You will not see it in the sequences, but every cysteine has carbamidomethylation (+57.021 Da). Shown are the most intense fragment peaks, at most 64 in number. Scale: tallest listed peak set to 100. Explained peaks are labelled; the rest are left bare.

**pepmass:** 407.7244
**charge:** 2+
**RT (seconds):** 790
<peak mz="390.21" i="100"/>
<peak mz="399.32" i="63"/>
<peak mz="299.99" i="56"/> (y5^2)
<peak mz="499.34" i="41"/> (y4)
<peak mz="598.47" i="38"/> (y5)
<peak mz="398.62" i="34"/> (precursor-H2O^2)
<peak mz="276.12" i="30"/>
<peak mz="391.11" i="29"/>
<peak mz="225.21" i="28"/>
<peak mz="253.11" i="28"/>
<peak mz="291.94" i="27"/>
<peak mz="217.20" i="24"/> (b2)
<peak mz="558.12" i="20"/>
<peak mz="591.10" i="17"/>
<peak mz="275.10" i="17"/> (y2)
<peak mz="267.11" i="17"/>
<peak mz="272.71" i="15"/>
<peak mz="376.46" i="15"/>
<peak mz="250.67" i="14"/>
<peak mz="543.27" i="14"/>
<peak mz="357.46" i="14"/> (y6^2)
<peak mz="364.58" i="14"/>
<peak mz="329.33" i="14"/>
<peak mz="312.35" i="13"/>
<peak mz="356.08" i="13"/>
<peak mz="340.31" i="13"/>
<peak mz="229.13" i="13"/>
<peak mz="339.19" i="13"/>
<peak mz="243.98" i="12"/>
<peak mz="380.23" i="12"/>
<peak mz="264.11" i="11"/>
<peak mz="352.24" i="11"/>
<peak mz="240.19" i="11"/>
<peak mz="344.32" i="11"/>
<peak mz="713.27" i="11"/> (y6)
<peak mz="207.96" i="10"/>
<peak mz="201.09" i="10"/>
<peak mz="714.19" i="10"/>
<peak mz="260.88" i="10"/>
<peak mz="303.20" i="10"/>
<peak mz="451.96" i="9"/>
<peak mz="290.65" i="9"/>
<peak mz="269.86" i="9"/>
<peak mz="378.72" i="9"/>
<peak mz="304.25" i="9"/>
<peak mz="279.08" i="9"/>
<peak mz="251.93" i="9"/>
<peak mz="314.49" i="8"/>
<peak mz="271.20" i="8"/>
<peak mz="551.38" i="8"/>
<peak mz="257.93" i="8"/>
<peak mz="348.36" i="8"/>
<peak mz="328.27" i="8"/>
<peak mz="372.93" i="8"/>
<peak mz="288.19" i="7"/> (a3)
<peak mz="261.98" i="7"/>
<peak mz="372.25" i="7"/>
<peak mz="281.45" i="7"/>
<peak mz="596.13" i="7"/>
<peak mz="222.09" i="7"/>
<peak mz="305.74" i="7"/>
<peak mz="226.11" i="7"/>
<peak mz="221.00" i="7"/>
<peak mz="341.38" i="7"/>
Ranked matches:
- TDVSHKK	90%
Chemical formula: C34H59N11O12
Calculated monoisotopic mass: 813.4345 Da
Matched intensity: 23%
Backbone bonds with an ion: 4 of 6
Source protein: Benzil reductase ((S)-benzoin forming) (yueD, O32099)
Residues: 36-42
Organism: Bacillus subtilis

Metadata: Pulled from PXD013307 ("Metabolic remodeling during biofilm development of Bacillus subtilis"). Sample organism: Bacillus subtilis subsp. subtilis NCIB 3610 = ATCC 6051 = DSM 10. Experimental condition: strain: NCIB 3610; material: pellicle biofilm cells; time: 32 h. Digestion of the proteins employed trypsin. Note that fragmentation was by HCD. Expect fragment mass errors of up to 0.5 m/z.